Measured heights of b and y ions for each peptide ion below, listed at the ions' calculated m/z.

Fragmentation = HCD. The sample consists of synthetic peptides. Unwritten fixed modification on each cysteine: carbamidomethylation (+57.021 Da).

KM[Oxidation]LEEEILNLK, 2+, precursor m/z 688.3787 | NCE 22
147.113 31 y1
260.197 28 y2
276.138 28 b2
374.240 26 y3
389.222 11 b3
487.324 24 y4
501.762 10 b8(2+)
518.264 13 b4
558.784 24 b9(2+)
600.408 17 y5
615.326 23 b10(2+)
624.331 76 y10(2+)
647.307 11 b5
729.451 18 y6
776.349 21 b6
858.493 33 y7
889.434 31 b7
987.536 33 y8
1002.518 35 b8
1100.620 87 y9
1116.561 43 b9
1229.645 35 b10
1247.655 100 y10

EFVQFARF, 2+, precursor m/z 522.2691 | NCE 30
166.086 14 y1
277.118 36 b2
322.187 12 y2
334.679 5 y5(2+)
384.214 7 y6(2+)
393.224 39 y3
540.293 92 y4
651.314 28 b5
668.352 100 y5
767.420 55 y6
914.488 3 y7

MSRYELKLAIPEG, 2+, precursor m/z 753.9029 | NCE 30
205.082 4 y2
302.135 100 y3
375.181 1 b3
415.219 5 y4
454.737 2 b7(2+)
511.279 8 b8(2+)
546.797 13 b9(2+)
603.339 4 b10(2+)
651.866 2 b11(2+)
667.287 5 b5
716.387 2 b12(2+)
780.371 8 b6
908.466 4 b7
1021.550 3 b8
1092.587 7 b9
1205.671 22 b10

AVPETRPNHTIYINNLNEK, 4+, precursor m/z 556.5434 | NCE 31
147.113 20 y1
171.113 80 b2
276.155 10 y2
390.198 40 y3
501.759 30 b9(2+)
503.282 20 y4
617.325 30 y5
685.020 100 y17(3+)
731.368 80 y6
844.452 40 y7
1007.516 60 y8
1120.600 20 y9

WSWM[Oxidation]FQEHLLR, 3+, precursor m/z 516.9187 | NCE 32
175.119 38 y1
269.677 18 y4(2+)
274.119 32 b2
288.203 35 y2
398.227 6 y6(2+)
401.287 44 y3
471.761 48 y7(2+)
538.346 68 y4
545.279 73 y8(2+)
638.319 30 y9(2+)
667.389 67 y5
681.835 40 y10(2+)
795.447 49 y6
942.516 100 y7
1089.551 32 y8